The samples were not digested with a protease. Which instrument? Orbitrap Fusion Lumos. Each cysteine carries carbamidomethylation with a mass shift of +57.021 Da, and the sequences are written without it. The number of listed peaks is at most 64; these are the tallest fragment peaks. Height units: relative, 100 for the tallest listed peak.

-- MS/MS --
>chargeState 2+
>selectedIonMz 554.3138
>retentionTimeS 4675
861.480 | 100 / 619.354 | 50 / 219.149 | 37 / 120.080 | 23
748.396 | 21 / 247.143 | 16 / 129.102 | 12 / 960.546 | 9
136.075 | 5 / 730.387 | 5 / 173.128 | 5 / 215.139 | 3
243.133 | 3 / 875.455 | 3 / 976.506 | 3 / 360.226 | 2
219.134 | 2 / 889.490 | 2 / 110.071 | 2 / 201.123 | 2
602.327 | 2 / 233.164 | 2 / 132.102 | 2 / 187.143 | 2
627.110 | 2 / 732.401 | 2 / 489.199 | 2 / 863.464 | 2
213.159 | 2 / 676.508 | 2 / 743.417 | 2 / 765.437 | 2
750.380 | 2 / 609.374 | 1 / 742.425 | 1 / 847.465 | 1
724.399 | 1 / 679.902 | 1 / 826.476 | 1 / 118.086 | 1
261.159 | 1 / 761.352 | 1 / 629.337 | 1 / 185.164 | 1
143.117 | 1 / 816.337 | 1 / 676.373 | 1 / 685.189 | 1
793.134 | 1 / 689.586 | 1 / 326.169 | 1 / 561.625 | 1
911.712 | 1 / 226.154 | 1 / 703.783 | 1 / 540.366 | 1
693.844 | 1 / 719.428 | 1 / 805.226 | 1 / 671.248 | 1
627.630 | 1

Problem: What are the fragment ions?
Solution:
132.102,y1 +L
619.354,y5
748.396,y6 +E
861.480,y7 +L
960.546,y8 +V
247.143,b2 +FV
360.226,b3 +L
742.425,b6 +EPR
261.159,y2-H2O
602.327,y5-NH3
730.387,y6-H2O
219.149,a2
185.164,int(VL-CO)
213.159,int(VL)
215.139,int(LE-CO)
243.133,int(LE)
120.080,F immonium

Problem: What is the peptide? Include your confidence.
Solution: {"FVLEPRSFL": "high"}